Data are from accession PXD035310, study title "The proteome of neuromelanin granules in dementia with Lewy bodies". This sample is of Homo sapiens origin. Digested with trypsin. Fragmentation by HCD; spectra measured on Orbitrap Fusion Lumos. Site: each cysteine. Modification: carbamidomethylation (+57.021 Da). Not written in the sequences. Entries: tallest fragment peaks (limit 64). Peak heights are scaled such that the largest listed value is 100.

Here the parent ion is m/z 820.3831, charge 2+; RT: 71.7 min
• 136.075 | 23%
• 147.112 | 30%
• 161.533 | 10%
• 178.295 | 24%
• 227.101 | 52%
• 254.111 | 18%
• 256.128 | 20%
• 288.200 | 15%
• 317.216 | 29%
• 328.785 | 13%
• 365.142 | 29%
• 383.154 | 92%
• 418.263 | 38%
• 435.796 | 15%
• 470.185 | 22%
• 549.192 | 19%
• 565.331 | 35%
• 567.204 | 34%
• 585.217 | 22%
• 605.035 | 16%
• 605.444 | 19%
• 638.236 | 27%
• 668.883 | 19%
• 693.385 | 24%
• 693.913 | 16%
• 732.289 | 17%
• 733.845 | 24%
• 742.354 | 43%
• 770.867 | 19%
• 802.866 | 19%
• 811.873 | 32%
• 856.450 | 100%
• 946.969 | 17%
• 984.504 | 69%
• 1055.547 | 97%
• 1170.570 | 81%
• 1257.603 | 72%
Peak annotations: 136.08: immonium Y, 147.11: y1, 227.10: int(PE), 254.11: b3, 317.22: y3, 365.14: b4-18, 383.15: b4, 418.26: y4, 470.19: b5, 565.33: y5, 567.20: b6-18, 585.22: b6, 638.24: b7-18, 693.39: y6, 733.85: y13-17^2, 742.35: y13^2, 770.87: y14^2, 811.87: parent-17^2, 856.45: y7, 984.50: y8, 1055.55: y9, 1170.57: y10, 1257.60: y11
Ranking:
1) (fo)-AGPESDAQYQFTGIK [0.90]
Molecular formula: C72H106N18O26 | Error: -0.6 ppm | Share of listed intensity explained: 81% | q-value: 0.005 | Source protein: ATP synthase F(0) complex subunit k, mitochondrial (ATP5MK, Q96IX5) | Protein positions: 2-16 | Organism: Homo sapiens | Measured neutral mass: 1638.752 Da | Residues whose order the peaks leave open: G13-I14